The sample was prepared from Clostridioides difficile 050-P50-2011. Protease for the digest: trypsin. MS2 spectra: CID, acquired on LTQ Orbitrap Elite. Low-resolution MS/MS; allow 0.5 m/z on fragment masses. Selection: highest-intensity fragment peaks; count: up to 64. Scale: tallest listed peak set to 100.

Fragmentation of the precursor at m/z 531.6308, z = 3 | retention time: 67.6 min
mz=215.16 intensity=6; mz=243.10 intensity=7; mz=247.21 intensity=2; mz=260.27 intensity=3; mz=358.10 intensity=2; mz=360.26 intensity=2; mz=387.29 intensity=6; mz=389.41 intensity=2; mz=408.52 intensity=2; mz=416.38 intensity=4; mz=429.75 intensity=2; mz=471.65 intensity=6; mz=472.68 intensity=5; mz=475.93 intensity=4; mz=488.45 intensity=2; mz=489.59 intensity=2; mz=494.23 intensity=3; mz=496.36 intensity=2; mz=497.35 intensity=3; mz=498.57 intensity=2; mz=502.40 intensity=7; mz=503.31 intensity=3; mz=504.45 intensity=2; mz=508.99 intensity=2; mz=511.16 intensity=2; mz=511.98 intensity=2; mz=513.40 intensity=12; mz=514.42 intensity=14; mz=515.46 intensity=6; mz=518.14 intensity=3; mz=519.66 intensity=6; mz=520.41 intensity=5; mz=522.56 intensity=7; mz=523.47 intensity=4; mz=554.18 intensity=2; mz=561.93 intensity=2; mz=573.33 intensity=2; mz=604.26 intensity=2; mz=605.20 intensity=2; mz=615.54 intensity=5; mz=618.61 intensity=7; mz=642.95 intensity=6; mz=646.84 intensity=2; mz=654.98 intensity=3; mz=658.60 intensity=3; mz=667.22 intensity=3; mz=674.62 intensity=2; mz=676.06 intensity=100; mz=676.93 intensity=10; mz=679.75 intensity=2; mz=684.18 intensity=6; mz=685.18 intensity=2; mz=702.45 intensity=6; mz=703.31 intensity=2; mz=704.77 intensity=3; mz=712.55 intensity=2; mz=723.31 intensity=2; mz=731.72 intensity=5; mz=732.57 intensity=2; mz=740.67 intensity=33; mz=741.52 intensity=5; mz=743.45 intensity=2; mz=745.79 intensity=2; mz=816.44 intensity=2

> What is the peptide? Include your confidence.
IEDLTKDYLLELK (confident, 99%)

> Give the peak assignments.
y2: 260.27
y3: 389.41
y5: 615.54
y9++: 561.93
y11++: 676.06
y12++: 740.67

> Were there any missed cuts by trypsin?
1 missed: after K6.